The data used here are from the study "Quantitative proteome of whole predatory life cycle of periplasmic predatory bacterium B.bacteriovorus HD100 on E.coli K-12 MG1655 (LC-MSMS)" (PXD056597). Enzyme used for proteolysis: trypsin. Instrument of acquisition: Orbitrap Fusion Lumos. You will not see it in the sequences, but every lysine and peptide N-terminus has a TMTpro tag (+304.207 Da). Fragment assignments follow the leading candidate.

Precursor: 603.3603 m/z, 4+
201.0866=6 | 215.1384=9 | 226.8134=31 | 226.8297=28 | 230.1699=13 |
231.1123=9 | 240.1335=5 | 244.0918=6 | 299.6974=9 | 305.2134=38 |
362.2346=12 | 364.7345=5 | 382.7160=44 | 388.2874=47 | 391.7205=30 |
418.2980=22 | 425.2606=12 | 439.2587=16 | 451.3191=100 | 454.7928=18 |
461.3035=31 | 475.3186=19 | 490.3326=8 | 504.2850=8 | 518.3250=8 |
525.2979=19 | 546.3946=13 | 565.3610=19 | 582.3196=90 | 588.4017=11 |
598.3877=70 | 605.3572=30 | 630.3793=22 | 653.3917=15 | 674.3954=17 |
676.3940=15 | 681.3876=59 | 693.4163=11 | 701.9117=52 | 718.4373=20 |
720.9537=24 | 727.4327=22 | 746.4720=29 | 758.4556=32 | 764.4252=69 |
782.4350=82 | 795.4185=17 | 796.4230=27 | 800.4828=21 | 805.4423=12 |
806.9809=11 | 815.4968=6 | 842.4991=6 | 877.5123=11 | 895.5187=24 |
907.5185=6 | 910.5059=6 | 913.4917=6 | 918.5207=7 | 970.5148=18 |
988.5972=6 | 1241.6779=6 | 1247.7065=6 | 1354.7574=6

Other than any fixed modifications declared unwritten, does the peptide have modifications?
None to report.

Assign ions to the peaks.
201.0866 -> internal AE; 215.1384 -> internal TI; 244.0918 -> internal GDA; 299.6974 -> y(2)++; 305.2134 -> cleaved tag; 362.2346 -> b(1)+; 451.3191 -> y(1)+; 490.3326 -> internal KG; 525.2979 -> b(2)+; 546.3946 -> internal IK; 582.3196 -> b(3)+; 598.3877 -> y(2)+; 605.3572 -> internal KGD; 653.3917 -> a(4)+; 676.3940 -> internal KGDA; 681.3876 -> b(4)+; 701.9117 -> y(7)++; 718.4373 -> internal IKGD; 720.9537 -> b(8)++; 727.4327 -> y(3)+; 758.4556 -> y(8)++; 764.4252 -> b(5)-H2O+; 782.4350 -> b(5)+; 806.9809 -> b(10)++; 842.4991 -> b(11)++; 877.5123 -> b(6)-H2O+; 895.5187 -> b(6)+; 913.4917 -> y(5)+; 970.5148 -> y(6)+

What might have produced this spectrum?
GYGVTIIKGDAEFK - 99%
Likely co-fragmented peptide: GILASIEQQNK/3 at m/z 603.70, with 475.3186 -> b(2)+; 565.3610 -> y(2)+; 588.4017 -> b(3)+; 693.4163 -> y(3)+; 746.4720 -> b(5)+; 988.5972 -> b(7)+